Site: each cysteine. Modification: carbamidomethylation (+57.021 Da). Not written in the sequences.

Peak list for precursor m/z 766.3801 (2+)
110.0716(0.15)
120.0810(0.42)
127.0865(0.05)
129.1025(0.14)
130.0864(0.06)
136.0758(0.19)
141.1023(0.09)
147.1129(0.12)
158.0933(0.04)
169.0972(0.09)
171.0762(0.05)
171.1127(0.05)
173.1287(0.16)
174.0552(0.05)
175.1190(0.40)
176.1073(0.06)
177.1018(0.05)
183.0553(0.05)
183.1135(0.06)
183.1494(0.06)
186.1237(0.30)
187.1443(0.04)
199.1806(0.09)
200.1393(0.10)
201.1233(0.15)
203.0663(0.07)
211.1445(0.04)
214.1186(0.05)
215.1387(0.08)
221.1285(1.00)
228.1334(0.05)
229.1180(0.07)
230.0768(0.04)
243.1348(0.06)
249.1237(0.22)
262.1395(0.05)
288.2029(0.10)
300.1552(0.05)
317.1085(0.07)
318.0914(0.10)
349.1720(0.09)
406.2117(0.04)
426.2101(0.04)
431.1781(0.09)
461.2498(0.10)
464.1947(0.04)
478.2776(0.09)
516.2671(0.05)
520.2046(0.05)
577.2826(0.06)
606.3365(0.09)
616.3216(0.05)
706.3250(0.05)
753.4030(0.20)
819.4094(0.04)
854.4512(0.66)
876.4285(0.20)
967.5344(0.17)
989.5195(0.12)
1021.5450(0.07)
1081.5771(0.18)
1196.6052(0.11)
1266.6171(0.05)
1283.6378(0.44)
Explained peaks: 120.0810 is imm(F), 158.0933 is y1-NH3, 175.1190 is y1, 187.1443 is IT-CO internal, 200.1393 is NI-CO internal, 203.0663 is SD internal, 215.1387 is IT internal, 221.1285 is a2, 228.1334 is NI internal, 230.0768 is DN internal, 249.1237 is b2, 288.2029 is y2, 317.1085 is SDN internal, 461.2498 is y3-NH3, 478.2776 is y3, 606.3365 is y4, 753.4030 is y5, 854.4512 is y6, 967.5344 is y7, 1081.5771 is y8, 1196.6052 is y9, 1266.6171 is y10-NH3, 1283.6378 is y10
Likeliest peptide: TFSDNITFQW[Trp->Kynurenin]LR, probability 90%
Modifications: oxidation to kynurenine on W10
Elemental formula: C70H102N18O21
Calculated monoisotopic mass: 1530.7467 Da
Precursor error: -0.7 ppm
Share of listed intensity explained: 58%
Bonds covered: 10 of 11
Stretches of unproven order: T1-F2

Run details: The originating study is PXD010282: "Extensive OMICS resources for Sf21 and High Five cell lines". Organisms in this study: Spodoptera frugiperda and Trichoplusia ni. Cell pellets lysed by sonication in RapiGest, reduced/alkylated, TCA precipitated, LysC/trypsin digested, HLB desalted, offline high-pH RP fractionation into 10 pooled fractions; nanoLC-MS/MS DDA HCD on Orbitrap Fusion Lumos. Digest: trypsin. Fragment peaks have been charge-reduced to 1+ wherever their charge could be determined.